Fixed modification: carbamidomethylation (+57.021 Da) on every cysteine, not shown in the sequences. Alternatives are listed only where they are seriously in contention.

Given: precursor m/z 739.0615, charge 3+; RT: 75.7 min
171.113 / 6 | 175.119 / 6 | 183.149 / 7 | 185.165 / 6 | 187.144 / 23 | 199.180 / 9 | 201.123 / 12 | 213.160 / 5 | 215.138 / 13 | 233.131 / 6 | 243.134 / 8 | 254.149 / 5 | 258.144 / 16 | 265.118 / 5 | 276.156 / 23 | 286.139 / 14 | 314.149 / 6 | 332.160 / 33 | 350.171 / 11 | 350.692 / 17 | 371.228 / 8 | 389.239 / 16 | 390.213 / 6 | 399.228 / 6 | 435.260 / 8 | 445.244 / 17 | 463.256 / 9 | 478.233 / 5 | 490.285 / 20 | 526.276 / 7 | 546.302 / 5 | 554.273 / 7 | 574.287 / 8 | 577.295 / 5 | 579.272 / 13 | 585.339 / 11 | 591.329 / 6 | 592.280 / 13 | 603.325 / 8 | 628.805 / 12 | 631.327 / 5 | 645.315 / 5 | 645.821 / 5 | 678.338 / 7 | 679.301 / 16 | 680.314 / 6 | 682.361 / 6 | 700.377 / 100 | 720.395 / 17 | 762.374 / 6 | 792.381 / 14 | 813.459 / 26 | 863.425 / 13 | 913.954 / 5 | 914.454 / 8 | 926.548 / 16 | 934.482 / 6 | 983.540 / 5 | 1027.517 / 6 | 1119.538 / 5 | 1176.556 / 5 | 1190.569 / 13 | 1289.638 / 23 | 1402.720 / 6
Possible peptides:
* IGDIEGQKYDAVILPGGVGWK | 99%
Chemical formula: C102H159N25O30; Calculated mass: 2214.1685 Da; Precursor error: -2.6 ppm; Share of listed intensity explained: 39%; Bonds covered: 11 of 20; From protein: DJ-1/PfpI domain-containing protein (A0A7M7QSU8); Protein's organism: Nasonia vitripennis; Order not shown by the fragments: I1-G2, E5-D10, G17-V18, G19-K21
Assigned peaks: b2 (171.11), a3 (258.14), b3 (286.14), y7++ (350.69), a4 (371.23), y3 (390.21), b4 (399.23), int. KYDA (478.23), y5 (546.30), int. PGGVGW (554.27), y6 (603.33), y19+++ (682.36), y7 (700.38), y8 (813.46), y9 (926.55), b10 (1119.54), b11 (1190.57), b12 (1289.64), b13 (1402.72)

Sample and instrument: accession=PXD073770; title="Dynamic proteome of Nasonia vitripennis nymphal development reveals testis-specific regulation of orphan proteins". The sample analysed here came from Nasonia vitripennis. The sample was digested using trypsin. Mass spectrometer used: Q Exactive HF.